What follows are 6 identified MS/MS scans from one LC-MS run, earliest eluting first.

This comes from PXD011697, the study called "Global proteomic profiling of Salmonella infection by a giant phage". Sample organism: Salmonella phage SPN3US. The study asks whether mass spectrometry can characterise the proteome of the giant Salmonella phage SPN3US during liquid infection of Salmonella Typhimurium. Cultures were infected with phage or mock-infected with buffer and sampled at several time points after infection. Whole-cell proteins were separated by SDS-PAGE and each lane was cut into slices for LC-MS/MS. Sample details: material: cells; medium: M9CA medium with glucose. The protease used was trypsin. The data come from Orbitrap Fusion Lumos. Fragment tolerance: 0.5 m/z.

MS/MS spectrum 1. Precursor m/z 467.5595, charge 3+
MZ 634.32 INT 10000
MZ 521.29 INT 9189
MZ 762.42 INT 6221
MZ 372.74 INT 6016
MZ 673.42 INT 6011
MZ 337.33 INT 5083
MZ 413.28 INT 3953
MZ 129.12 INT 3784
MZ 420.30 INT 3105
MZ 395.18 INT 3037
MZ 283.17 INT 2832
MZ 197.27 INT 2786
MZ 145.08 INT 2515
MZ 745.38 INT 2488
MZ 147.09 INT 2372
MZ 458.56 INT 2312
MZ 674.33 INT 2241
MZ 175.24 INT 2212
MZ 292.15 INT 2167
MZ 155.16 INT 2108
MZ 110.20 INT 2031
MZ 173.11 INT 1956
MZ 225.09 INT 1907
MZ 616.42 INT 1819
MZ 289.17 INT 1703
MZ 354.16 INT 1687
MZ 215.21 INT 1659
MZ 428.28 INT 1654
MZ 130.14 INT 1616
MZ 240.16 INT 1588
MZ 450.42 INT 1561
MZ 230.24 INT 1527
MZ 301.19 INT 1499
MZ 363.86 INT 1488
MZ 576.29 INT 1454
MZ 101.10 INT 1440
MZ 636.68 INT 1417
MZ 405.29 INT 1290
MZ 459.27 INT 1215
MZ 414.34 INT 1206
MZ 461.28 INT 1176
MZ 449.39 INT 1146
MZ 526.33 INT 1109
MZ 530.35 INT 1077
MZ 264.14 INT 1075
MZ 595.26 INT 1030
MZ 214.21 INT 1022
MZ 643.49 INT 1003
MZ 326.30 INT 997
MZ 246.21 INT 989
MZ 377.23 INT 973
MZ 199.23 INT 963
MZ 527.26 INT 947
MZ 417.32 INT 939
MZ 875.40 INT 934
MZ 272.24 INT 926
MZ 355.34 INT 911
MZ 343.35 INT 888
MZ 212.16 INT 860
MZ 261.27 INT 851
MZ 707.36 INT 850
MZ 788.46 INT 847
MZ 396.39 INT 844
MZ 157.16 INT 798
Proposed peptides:
  HSSTISDPDTNVK, almost certain, 99%
Annotated peaks:
MZ 634.32 INT 10000 unassigned
MZ 521.29 INT 9189 b10^2
MZ 762.42 INT 6221 unassigned
MZ 372.74 INT 6016 unassigned
MZ 673.42 INT 6011 y6
MZ 337.33 INT 5083 y6^2
MZ 413.28 INT 3953 b4 or b8^2
MZ 129.12 INT 3784 y1-18
MZ 420.30 INT 3105 unassigned
MZ 395.18 INT 3037 y7^2 or b4-18
MZ 283.17 INT 2832 unassigned
MZ 197.27 INT 2786 unassigned
MZ 145.08 INT 2515 unassigned
MZ 745.38 INT 2488 unassigned
MZ 147.09 INT 2372 y1
MZ 458.56 INT 2312 unassigned
MZ 674.33 INT 2241 y6 M+1
MZ 175.24 INT 2212 unassigned
MZ 292.15 INT 2167 unassigned
MZ 155.16 INT 2108 unassigned
MZ 110.20 INT 2031 unassigned
MZ 173.11 INT 1956 unassigned
MZ 225.09 INT 1907 b2
MZ 616.42 INT 1819 unassigned
MZ 289.17 INT 1703 unassigned
MZ 354.16 INT 1687 unassigned
MZ 215.21 INT 1659 unassigned
MZ 428.28 INT 1654 unassigned
MZ 130.14 INT 1616 unassigned
MZ 240.16 INT 1588 unassigned
MZ 450.42 INT 1561 unassigned
MZ 230.24 INT 1527 unassigned
MZ 301.19 INT 1499 unassigned
MZ 363.86 INT 1488 unassigned
MZ 576.29 INT 1454 y5
MZ 101.10 INT 1440 unassigned
MZ 636.68 INT 1417 unassigned
MZ 405.29 INT 1290 unassigned
MZ 459.27 INT 1215 unassigned
MZ 414.34 INT 1206 unassigned
MZ 461.28 INT 1176 y4
MZ 449.39 INT 1146 unassigned
MZ 526.33 INT 1109 b5
MZ 530.35 INT 1077 unassigned
MZ 264.14 INT 1075 unassigned
MZ 595.26 INT 1030 unassigned
MZ 214.21 INT 1022 unassigned
MZ 643.49 INT 1003 unassigned
MZ 326.30 INT 997 unassigned
MZ 246.21 INT 989 y2
MZ 377.23 INT 973 unassigned
MZ 199.23 INT 963 unassigned
MZ 527.26 INT 947 unassigned
MZ 417.32 INT 939 unassigned
MZ 875.40 INT 934 y8
MZ 272.24 INT 926 unassigned
MZ 355.34 INT 911 unassigned
MZ 343.35 INT 888 unassigned
MZ 212.16 INT 860 unassigned
MZ 261.27 INT 851 unassigned
MZ 707.36 INT 850 unassigned
MZ 788.46 INT 847 y7
MZ 396.39 INT 844 unassigned
MZ 157.16 INT 798 unassigned

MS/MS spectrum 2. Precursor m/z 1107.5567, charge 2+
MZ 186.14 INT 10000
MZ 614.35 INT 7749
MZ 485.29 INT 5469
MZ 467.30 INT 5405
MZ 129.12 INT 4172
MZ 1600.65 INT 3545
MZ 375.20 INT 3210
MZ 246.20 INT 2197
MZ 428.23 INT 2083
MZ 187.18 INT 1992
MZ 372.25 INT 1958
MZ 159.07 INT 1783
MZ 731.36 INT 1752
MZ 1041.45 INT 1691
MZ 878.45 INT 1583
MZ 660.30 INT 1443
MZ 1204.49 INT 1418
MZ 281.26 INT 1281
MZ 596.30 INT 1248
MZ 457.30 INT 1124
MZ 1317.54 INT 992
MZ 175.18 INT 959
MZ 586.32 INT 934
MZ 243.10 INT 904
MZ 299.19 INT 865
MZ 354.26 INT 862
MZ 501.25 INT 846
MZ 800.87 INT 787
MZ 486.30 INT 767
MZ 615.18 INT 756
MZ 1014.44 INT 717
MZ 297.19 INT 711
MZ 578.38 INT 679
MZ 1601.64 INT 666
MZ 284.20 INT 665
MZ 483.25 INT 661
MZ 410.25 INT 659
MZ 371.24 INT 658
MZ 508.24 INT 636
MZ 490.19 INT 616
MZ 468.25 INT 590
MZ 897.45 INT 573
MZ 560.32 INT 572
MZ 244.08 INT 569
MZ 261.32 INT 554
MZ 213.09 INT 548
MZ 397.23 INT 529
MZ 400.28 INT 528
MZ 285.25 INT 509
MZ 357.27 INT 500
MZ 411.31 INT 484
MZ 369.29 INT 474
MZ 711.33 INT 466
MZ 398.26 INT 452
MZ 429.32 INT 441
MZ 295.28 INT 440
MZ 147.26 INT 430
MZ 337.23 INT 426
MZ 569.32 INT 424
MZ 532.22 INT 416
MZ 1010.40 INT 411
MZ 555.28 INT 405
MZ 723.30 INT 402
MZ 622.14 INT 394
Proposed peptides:
  SVGKLEPGELYYFAGIDEAR, almost certain, 99%
Annotated peaks:
MZ 186.14 INT 10000 unassigned
MZ 614.35 INT 7749 b6
MZ 485.29 INT 5469 b5
MZ 467.30 INT 5405 b5-18
MZ 129.12 INT 4172 unassigned
MZ 1600.65 INT 3545 y14
MZ 375.20 INT 3210 y3
MZ 246.20 INT 2197 y2
MZ 428.23 INT 2083 unassigned
MZ 187.18 INT 1992 unassigned
MZ 372.25 INT 1958 b4
MZ 159.07 INT 1783 a2
MZ 731.36 INT 1752 y7
MZ 1041.45 INT 1691 y9
MZ 878.45 INT 1583 y8
MZ 660.30 INT 1443 y6
MZ 1204.49 INT 1418 y10
MZ 281.26 INT 1281 unassigned
MZ 596.30 INT 1248 b6-18
MZ 457.30 INT 1124 a5
MZ 1317.54 INT 992 y11
MZ 175.18 INT 959 y1
MZ 586.32 INT 934 a6 or y5-17
MZ 243.10 INT 904 unassigned
MZ 299.19 INT 865 unassigned
MZ 354.26 INT 862 b4-18
MZ 501.25 INT 846 unassigned
MZ 800.87 INT 787 y14^2
MZ 486.30 INT 767 b5 M+1
MZ 615.18 INT 756 b6 M+1
MZ 1014.44 INT 717 y18^2
MZ 297.19 INT 711 unassigned
MZ 578.38 INT 679 unassigned
MZ 1601.64 INT 666 y14 M+1
MZ 284.20 INT 665 unassigned
MZ 483.25 INT 661 unassigned
MZ 410.25 INT 659 unassigned
MZ 371.24 INT 658 unassigned
MZ 508.24 INT 636 unassigned
MZ 490.19 INT 616 y4
MZ 468.25 INT 590 unassigned
MZ 897.45 INT 573 b9
MZ 560.32 INT 572 unassigned
MZ 244.08 INT 569 b3
MZ 261.32 INT 554 unassigned
MZ 213.09 INT 548 unassigned
MZ 397.23 INT 529 unassigned
MZ 400.28 INT 528 unassigned
MZ 285.25 INT 509 unassigned
MZ 357.27 INT 500 y3-18
MZ 411.31 INT 484 unassigned
MZ 369.29 INT 474 unassigned
MZ 711.33 INT 466 b7
MZ 398.26 INT 452 unassigned
MZ 429.32 INT 441 unassigned
MZ 295.28 INT 440 unassigned
MZ 147.26 INT 430 unassigned
MZ 337.23 INT 426 unassigned
MZ 569.32 INT 424 unassigned
MZ 532.22 INT 416 unassigned
MZ 1010.40 INT 411 b10
MZ 555.28 INT 405 unassigned
MZ 723.30 INT 402 unassigned
MZ 622.14 INT 394 unassigned

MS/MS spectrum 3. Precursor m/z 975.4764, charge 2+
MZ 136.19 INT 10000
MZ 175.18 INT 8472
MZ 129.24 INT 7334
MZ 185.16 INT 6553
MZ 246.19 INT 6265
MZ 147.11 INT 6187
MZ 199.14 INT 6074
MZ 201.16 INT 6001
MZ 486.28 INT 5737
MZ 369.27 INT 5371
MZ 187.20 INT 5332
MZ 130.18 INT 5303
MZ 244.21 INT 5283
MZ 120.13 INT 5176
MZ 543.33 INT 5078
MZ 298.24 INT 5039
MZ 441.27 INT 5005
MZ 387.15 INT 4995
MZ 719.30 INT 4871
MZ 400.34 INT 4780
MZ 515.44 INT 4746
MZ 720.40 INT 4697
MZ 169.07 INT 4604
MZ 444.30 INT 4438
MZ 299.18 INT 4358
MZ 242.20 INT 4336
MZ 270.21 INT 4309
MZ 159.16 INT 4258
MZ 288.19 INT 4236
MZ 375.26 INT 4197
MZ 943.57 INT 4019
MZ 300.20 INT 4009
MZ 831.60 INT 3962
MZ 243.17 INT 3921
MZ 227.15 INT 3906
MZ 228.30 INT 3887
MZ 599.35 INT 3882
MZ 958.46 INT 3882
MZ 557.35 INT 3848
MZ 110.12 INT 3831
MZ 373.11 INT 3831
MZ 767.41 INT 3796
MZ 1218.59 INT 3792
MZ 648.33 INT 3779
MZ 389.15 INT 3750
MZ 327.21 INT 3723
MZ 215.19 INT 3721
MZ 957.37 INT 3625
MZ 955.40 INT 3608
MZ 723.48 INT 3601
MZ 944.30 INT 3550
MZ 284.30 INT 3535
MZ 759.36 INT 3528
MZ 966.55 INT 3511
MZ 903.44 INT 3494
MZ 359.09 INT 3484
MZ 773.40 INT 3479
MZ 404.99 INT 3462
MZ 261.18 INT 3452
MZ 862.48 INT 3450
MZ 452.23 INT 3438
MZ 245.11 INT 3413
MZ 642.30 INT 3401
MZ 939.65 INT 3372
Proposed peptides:
  TGLDVM(+15.99)VTNELLSADEAR, highly likely, 90%
Annotated peaks:
MZ 136.19 INT 10000 unassigned
MZ 175.18 INT 8472 y1
MZ 129.24 INT 7334 unassigned
MZ 185.16 INT 6553 unassigned
MZ 246.19 INT 6265 y2
MZ 147.11 INT 6187 unassigned
MZ 199.14 INT 6074 unassigned
MZ 201.16 INT 6001 unassigned
MZ 486.28 INT 5737 b5
MZ 369.27 INT 5371 unassigned
MZ 187.20 INT 5332 unassigned
MZ 130.18 INT 5303 unassigned
MZ 244.21 INT 5283 a3
MZ 120.13 INT 5176 unassigned
MZ 543.33 INT 5078 unassigned
MZ 298.24 INT 5039 unassigned
MZ 441.27 INT 5005 unassigned
MZ 387.15 INT 4995 b4
MZ 719.30 INT 4871 unassigned
MZ 400.34 INT 4780 unassigned
MZ 515.44 INT 4746 unassigned
MZ 720.40 INT 4697 unassigned
MZ 169.07 INT 4604 unassigned
MZ 444.30 INT 4438 unassigned
MZ 299.18 INT 4358 unassigned
MZ 242.20 INT 4336 unassigned
MZ 270.21 INT 4309 unassigned
MZ 159.16 INT 4258 b2
MZ 288.19 INT 4236 unassigned
MZ 375.26 INT 4197 y3
MZ 943.57 INT 4019 unassigned
MZ 300.20 INT 4009 unassigned
MZ 831.60 INT 3962 unassigned
MZ 243.17 INT 3921 unassigned
MZ 227.15 INT 3906 unassigned
MZ 228.30 INT 3887 unassigned
MZ 599.35 INT 3882 unassigned
MZ 958.46 INT 3882 unassigned
MZ 557.35 INT 3848 unassigned
MZ 110.12 INT 3831 unassigned
MZ 373.11 INT 3831 unassigned
MZ 767.41 INT 3796 unassigned
MZ 1218.59 INT 3792 y11
MZ 648.33 INT 3779 y6
MZ 389.15 INT 3750 unassigned
MZ 327.21 INT 3723 unassigned
MZ 215.19 INT 3721 unassigned
MZ 957.37 INT 3625 unassigned
MZ 955.40 INT 3608 unassigned
MZ 723.48 INT 3601 unassigned
MZ 944.30 INT 3550 unassigned
MZ 284.30 INT 3535 unassigned
MZ 759.36 INT 3528 unassigned
MZ 966.55 INT 3511 precursor-18^2
MZ 903.44 INT 3494 unassigned
MZ 359.09 INT 3484 unassigned
MZ 773.40 INT 3479 unassigned
MZ 404.99 INT 3462 unassigned
MZ 261.18 INT 3452 unassigned
MZ 862.48 INT 3450 unassigned
MZ 452.23 INT 3438 unassigned
MZ 245.11 INT 3413 unassigned
MZ 642.30 INT 3401 unassigned
MZ 939.65 INT 3372 unassigned

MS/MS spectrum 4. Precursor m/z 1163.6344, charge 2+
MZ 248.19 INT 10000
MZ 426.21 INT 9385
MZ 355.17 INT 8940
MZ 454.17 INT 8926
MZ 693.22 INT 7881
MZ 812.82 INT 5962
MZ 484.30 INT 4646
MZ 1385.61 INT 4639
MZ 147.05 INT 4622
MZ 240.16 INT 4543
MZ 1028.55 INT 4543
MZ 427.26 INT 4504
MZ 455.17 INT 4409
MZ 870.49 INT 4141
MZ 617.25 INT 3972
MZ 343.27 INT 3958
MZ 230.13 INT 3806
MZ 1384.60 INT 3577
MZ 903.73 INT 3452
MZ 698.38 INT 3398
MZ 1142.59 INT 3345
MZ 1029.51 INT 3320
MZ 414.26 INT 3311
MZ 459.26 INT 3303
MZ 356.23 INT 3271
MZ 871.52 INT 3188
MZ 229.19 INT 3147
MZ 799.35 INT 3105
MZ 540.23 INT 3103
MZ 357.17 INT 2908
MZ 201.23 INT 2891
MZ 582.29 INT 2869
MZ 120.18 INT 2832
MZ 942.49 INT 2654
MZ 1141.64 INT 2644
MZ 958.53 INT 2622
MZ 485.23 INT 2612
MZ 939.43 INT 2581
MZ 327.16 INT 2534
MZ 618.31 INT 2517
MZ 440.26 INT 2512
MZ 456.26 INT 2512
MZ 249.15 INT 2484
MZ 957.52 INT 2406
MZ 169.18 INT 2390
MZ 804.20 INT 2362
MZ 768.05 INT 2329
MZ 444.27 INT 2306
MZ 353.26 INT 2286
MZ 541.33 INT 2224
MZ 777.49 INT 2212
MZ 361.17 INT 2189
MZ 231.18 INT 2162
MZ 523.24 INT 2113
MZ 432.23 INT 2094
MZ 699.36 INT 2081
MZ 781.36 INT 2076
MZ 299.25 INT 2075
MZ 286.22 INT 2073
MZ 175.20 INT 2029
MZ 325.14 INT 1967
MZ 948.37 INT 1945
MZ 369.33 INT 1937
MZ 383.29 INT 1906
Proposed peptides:
  RIVDTLTASALNEPAALSAALTQ, almost certain, 99%
Annotated peaks:
MZ 248.19 INT 10000 y2
MZ 426.21 INT 9385 unassigned
MZ 355.17 INT 8940 unassigned
MZ 454.17 INT 8926 unassigned
MZ 693.22 INT 7881 unassigned
MZ 812.82 INT 5962 unassigned
MZ 484.30 INT 4646 b4
MZ 1385.61 INT 4639 unassigned
MZ 147.05 INT 4622 y1
MZ 240.16 INT 4543 unassigned
MZ 1028.55 INT 4543 b10
MZ 427.26 INT 4504 unassigned
MZ 455.17 INT 4409 unassigned
MZ 870.49 INT 4141 b8
MZ 617.25 INT 3972 unassigned
MZ 343.27 INT 3958 unassigned
MZ 230.13 INT 3806 unassigned
MZ 1384.60 INT 3577 b13
MZ 903.73 INT 3452 unassigned
MZ 698.38 INT 3398 b6
MZ 1142.59 INT 3345 unassigned
MZ 1029.51 INT 3320 b10 M+1
MZ 414.26 INT 3311 unassigned
MZ 459.26 INT 3303 unassigned
MZ 356.23 INT 3271 unassigned
MZ 871.52 INT 3188 unassigned
MZ 229.19 INT 3147 unassigned
MZ 799.35 INT 3105 b7
MZ 540.23 INT 3103 unassigned
MZ 357.17 INT 2908 unassigned
MZ 201.23 INT 2891 unassigned
MZ 582.29 INT 2869 unassigned
MZ 120.18 INT 2832 unassigned
MZ 942.49 INT 2654 y10
MZ 1141.64 INT 2644 b11
MZ 958.53 INT 2622 unassigned
MZ 485.23 INT 2612 unassigned
MZ 939.43 INT 2581 b9-18
MZ 327.16 INT 2534 unassigned
MZ 618.31 INT 2517 unassigned
MZ 440.26 INT 2512 unassigned
MZ 456.26 INT 2512 unassigned
MZ 249.15 INT 2484 unassigned
MZ 957.52 INT 2406 b9
MZ 169.18 INT 2390 unassigned
MZ 804.20 INT 2362 unassigned
MZ 768.05 INT 2329 unassigned
MZ 444.27 INT 2306 unassigned
MZ 353.26 INT 2286 unassigned
MZ 541.33 INT 2224 unassigned
MZ 777.49 INT 2212 unassigned
MZ 361.17 INT 2189 y3
MZ 231.18 INT 2162 unassigned
MZ 523.24 INT 2113 unassigned
MZ 432.23 INT 2094 y4
MZ 699.36 INT 2081 unassigned
MZ 781.36 INT 2076 b7-18
MZ 299.25 INT 2075 unassigned
MZ 286.22 INT 2073 unassigned
MZ 175.20 INT 2029 unassigned
MZ 325.14 INT 1967 unassigned
MZ 948.37 INT 1945 unassigned
MZ 369.33 INT 1937 b3
MZ 383.29 INT 1906 unassigned

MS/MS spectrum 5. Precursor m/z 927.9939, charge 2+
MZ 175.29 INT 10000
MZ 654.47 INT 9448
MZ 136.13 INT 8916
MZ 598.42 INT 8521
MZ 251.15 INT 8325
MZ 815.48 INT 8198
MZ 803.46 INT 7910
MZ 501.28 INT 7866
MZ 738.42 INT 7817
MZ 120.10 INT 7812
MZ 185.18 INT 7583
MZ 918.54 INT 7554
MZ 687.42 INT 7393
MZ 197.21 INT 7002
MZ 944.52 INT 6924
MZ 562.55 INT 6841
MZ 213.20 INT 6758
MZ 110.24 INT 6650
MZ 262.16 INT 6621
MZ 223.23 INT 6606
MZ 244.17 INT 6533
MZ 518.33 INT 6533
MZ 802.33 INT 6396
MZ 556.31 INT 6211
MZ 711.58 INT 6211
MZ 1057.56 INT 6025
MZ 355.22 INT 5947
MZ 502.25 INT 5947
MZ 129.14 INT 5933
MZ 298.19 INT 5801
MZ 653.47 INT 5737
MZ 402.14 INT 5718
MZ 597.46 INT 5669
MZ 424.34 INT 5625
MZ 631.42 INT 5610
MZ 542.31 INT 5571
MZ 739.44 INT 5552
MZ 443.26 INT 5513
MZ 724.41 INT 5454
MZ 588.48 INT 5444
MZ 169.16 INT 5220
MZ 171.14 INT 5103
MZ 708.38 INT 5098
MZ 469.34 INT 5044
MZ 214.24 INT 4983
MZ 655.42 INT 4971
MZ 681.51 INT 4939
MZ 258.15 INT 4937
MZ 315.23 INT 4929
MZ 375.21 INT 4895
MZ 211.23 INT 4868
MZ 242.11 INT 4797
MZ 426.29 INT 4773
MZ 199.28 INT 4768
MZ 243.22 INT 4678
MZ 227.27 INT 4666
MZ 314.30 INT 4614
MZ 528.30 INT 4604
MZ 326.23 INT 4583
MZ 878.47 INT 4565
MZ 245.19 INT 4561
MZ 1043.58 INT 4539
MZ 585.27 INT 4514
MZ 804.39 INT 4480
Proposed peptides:
  ANEQIELLEALLDQQK, almost certain, 99%
Annotated peaks:
MZ 175.29 INT 10000 unassigned
MZ 654.47 INT 9448 unassigned
MZ 136.13 INT 8916 unassigned
MZ 598.42 INT 8521 unassigned
MZ 251.15 INT 8325 unassigned
MZ 815.48 INT 8198 y7
MZ 803.46 INT 7910 unassigned
MZ 501.28 INT 7866 unassigned
MZ 738.42 INT 7817 unassigned
MZ 120.10 INT 7812 unassigned
MZ 185.18 INT 7583 unassigned
MZ 918.54 INT 7554 unassigned
MZ 687.42 INT 7393 unassigned
MZ 197.21 INT 7002 unassigned
MZ 944.52 INT 6924 y8
MZ 562.55 INT 6841 unassigned
MZ 213.20 INT 6758 unassigned
MZ 110.24 INT 6650 unassigned
MZ 262.16 INT 6621 unassigned
MZ 223.23 INT 6606 unassigned
MZ 244.17 INT 6533 unassigned
MZ 518.33 INT 6533 y4
MZ 802.33 INT 6396 unassigned
MZ 556.31 INT 6211 b5
MZ 711.58 INT 6211 unassigned
MZ 1057.56 INT 6025 y9
MZ 355.22 INT 5947 unassigned
MZ 502.25 INT 5947 unassigned
MZ 129.14 INT 5933 y1-18
MZ 298.19 INT 5801 unassigned
MZ 653.47 INT 5737 unassigned
MZ 402.14 INT 5718 unassigned
MZ 597.46 INT 5669 unassigned
MZ 424.34 INT 5625 unassigned
MZ 631.42 INT 5610 y5
MZ 542.31 INT 5571 unassigned
MZ 739.44 INT 5552 unassigned
MZ 443.26 INT 5513 b4
MZ 724.41 INT 5454 unassigned
MZ 588.48 INT 5444 unassigned
MZ 169.16 INT 5220 unassigned
MZ 171.14 INT 5103 unassigned
MZ 708.38 INT 5098 unassigned
MZ 469.34 INT 5044 unassigned
MZ 214.24 INT 4983 unassigned
MZ 655.42 INT 4971 unassigned
MZ 681.51 INT 4939 unassigned
MZ 258.15 INT 4937 unassigned
MZ 315.23 INT 4929 b3
MZ 375.21 INT 4895 unassigned
MZ 211.23 INT 4868 unassigned
MZ 242.11 INT 4797 unassigned
MZ 426.29 INT 4773 unassigned
MZ 199.28 INT 4768 unassigned
MZ 243.22 INT 4678 unassigned
MZ 227.27 INT 4666 unassigned
MZ 314.30 INT 4614 unassigned
MZ 528.30 INT 4604 unassigned
MZ 326.23 INT 4583 unassigned
MZ 878.47 INT 4565 unassigned
MZ 245.19 INT 4561 unassigned
MZ 1043.58 INT 4539 unassigned
MZ 585.27 INT 4514 unassigned
MZ 804.39 INT 4480 unassigned

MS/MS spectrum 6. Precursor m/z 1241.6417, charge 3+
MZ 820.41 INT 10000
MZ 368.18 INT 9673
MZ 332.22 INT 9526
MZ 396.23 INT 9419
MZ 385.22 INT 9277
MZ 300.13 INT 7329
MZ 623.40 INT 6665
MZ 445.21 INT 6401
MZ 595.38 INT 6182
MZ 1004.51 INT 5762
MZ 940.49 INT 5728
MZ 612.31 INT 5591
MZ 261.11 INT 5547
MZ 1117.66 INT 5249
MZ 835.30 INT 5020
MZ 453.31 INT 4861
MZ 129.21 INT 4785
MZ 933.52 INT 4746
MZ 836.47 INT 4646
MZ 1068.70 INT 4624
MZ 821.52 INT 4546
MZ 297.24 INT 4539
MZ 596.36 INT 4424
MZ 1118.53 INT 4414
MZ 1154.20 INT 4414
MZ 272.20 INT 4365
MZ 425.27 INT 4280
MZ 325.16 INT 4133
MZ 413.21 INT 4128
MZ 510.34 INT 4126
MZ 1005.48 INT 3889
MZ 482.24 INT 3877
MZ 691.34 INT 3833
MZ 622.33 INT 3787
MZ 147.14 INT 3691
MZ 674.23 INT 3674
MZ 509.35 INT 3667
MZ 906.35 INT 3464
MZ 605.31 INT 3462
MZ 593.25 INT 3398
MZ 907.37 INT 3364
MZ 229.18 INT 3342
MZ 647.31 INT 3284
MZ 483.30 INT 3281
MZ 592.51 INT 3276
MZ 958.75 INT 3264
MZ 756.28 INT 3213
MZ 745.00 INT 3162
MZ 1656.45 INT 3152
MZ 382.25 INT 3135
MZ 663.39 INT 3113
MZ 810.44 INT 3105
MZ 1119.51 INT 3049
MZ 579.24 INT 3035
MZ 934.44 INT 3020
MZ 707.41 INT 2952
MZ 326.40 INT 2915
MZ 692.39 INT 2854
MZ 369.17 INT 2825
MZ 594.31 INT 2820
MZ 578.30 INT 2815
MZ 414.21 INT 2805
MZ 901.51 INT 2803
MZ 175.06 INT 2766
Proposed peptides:
  AGNGLGGLSTM(+15.99)LSEIAVGYDNSLKQLLAILNSM(+15.99)SPR, highly likely, 90%
Annotated peaks:
MZ 820.41 INT 10000 y7
MZ 368.18 INT 9673 unassigned
MZ 332.22 INT 9526 unassigned
MZ 396.23 INT 9419 b5-17
MZ 385.22 INT 9277 unassigned
MZ 300.13 INT 7329 b4
MZ 623.40 INT 6665 unassigned
MZ 445.21 INT 6401 unassigned
MZ 595.38 INT 6182 unassigned
MZ 1004.51 INT 5762 y9
MZ 940.49 INT 5728 unassigned
MZ 612.31 INT 5591 unassigned
MZ 261.11 INT 5547 unassigned
MZ 1117.66 INT 5249 y10
MZ 835.30 INT 5020 unassigned
MZ 453.31 INT 4861 unassigned
MZ 129.21 INT 4785 b2
MZ 933.52 INT 4746 y8
MZ 836.47 INT 4646 unassigned
MZ 1068.70 INT 4624 y19^2
MZ 821.52 INT 4546 y7 M+1
MZ 297.24 INT 4539 y5^2
MZ 596.36 INT 4424 unassigned
MZ 1118.53 INT 4414 y10 M+1
MZ 1154.20 INT 4414 unassigned
MZ 272.20 INT 4365 y2
MZ 425.27 INT 4280 unassigned
MZ 325.16 INT 4133 unassigned
MZ 413.21 INT 4128 b5
MZ 510.34 INT 4126 unassigned
MZ 1005.48 INT 3889 y9 M+1
MZ 482.24 INT 3877 unassigned
MZ 691.34 INT 3833 unassigned
MZ 622.33 INT 3787 b8-18
MZ 147.14 INT 3691 unassigned
MZ 674.23 INT 3674 unassigned
MZ 509.35 INT 3667 unassigned
MZ 906.35 INT 3464 unassigned
MZ 605.31 INT 3462 unassigned
MZ 593.25 INT 3398 y5
MZ 907.37 INT 3364 unassigned
MZ 229.18 INT 3342 unassigned
MZ 647.31 INT 3284 unassigned
MZ 483.30 INT 3281 unassigned
MZ 592.51 INT 3276 unassigned
MZ 958.75 INT 3264 y17^2
MZ 756.28 INT 3213 unassigned
MZ 745.00 INT 3162 unassigned
MZ 1656.45 INT 3152 unassigned
MZ 382.25 INT 3135 unassigned
MZ 663.39 INT 3113 unassigned
MZ 810.44 INT 3105 b10-18
MZ 1119.51 INT 3049 unassigned
MZ 579.24 INT 3035 unassigned
MZ 934.44 INT 3020 y8 M+1
MZ 707.41 INT 2952 y6
MZ 326.40 INT 2915 unassigned
MZ 692.39 INT 2854 unassigned
MZ 369.17 INT 2825 unassigned
MZ 594.31 INT 2820 unassigned
MZ 578.30 INT 2815 unassigned
MZ 414.21 INT 2805 unassigned
MZ 901.51 INT 2803 unassigned
MZ 175.06 INT 2766 y1